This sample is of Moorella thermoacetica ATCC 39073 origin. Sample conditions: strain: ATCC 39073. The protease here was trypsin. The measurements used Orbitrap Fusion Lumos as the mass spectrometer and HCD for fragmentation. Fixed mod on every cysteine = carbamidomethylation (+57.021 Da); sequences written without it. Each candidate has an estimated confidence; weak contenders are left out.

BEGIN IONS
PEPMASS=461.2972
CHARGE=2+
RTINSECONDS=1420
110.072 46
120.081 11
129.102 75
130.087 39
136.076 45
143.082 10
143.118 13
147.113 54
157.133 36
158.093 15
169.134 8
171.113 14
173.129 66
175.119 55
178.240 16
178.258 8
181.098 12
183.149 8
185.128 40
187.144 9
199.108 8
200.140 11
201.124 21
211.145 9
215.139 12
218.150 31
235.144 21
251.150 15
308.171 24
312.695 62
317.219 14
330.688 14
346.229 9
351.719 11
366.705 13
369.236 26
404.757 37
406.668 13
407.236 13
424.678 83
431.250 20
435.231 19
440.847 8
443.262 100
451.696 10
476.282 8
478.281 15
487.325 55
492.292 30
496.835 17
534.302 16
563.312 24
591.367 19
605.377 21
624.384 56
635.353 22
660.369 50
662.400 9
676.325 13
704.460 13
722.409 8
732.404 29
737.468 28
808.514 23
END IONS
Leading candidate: IALHGIVAK
Estimated confidence: 99%
Chemical formula: C43H76N12O10
Calculated monoisotopic mass: 920.5807 Da
Mass error: -1.0 ppm
Explained intensity: 43%
Bonds covered: 8 of 8
Residues the ladder does not order: none
Fragment matches: 147.11 y1+ | 218.15 y2+ | 317.22 y3+ | 487.33 y5+ | 624.38 y6+ | 312.70 y6++ | 737.47 y7+ | 369.24 y7++ | 404.76 y8++ | 185.13 b2+ | 492.29 b5+ | 605.38 b6+ | 129.10 y1-H2O+ | 130.09 y1-NH3+ | 200.14 y2-H2O+ | 201.12 y2-NH3+ | 157.13 a2+ | 308.17 int. LHG | 110.07 imm H